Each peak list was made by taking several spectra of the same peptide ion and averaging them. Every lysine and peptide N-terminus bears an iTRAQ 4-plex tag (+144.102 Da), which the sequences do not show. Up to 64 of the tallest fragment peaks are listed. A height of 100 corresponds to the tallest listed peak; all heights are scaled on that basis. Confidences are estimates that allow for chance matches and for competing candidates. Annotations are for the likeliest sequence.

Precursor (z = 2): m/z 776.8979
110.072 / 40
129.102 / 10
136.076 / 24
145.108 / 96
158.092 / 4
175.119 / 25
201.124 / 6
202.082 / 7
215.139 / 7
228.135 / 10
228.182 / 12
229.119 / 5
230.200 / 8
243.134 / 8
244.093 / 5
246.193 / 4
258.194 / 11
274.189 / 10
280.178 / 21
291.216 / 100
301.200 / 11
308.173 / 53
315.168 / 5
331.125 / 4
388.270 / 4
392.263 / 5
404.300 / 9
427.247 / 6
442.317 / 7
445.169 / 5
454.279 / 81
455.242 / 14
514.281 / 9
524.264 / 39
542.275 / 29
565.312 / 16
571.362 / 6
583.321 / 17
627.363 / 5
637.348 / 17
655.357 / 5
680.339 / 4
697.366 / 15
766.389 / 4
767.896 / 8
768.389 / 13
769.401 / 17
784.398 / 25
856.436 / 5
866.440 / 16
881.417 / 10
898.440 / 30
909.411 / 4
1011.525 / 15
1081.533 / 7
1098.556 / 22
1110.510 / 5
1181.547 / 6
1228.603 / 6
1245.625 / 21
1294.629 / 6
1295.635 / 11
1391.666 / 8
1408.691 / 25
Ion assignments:
imm Y: 136.076
cleaved tag: 145.108
SL internal: 201.124
NS internal: 202.082
LN internal: 228.135
NE internal: 244.093
y1-NH3: 274.189
a1: 280.178
y1: 291.216
b1: 308.173
SLN internal: 315.168
SNE internal: 331.125
a2: 427.247
NSNE internal: 445.169
y2: 454.279
b2: 455.242
a3: 514.281
b3-H2O: 524.264
b3: 542.275
y3-H2O: 565.312
y3: 583.321
a4: 627.363
b4-H2O: 637.348
b4: 655.357
y4-NH3: 680.339
y4: 697.366
y5-H2O: 766.389
precursor-H2O^2+: 767.896
precursor-NH3^2+: 768.389
b5: 769.401
y5: 784.398
b6: 856.436
y6-NH3: 881.417
y6: 898.440
y7: 1011.525
y8: 1098.556
y9-NH3: 1228.603
y9: 1245.625
Sequence: YFSLNSNEYK (very strong, 99%)
Modified residues: only the fixed ones
Elemental formula: C66[13C]6H105N15[15N]2O21
Theoretical neutral mass: 1551.7813 Da
Cleavages seen: 9 of 9

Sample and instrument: Source organism: Plasmodium falciparum. Fragmentation | HCD.